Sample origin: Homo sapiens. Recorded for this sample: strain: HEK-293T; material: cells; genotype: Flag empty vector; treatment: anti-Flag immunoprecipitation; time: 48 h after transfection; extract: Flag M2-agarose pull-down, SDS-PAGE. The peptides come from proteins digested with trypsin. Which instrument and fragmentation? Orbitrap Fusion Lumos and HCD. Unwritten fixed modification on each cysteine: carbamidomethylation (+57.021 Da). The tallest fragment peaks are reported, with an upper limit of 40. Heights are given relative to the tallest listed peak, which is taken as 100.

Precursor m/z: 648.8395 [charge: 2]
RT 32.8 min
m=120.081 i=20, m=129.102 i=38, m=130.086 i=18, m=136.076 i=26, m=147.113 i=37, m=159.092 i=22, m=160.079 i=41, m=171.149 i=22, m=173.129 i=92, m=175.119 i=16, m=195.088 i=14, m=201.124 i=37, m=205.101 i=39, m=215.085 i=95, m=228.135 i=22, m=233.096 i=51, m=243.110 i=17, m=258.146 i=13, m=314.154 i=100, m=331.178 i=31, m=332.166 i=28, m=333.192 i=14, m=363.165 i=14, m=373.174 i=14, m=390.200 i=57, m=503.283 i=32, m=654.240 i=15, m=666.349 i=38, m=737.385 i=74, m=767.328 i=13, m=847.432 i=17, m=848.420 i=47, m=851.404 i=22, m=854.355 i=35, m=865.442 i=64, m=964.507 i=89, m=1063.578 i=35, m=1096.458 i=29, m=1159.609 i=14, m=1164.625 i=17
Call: HGASVNVADLWK (fairly confident)
PTMs: none
Molecular formula: C58H89N17O17
Calculated monoisotopic mass: 1295.6622 Da
Mass error: +1.7 ppm
Matched intensity: 13%
Assigned peaks:
y1-H2O	129.102
y1	147.113
b9	851.404
imm. W	159.092
y1-NH3	130.086
b2	195.088
y11	1159.609
y2	333.192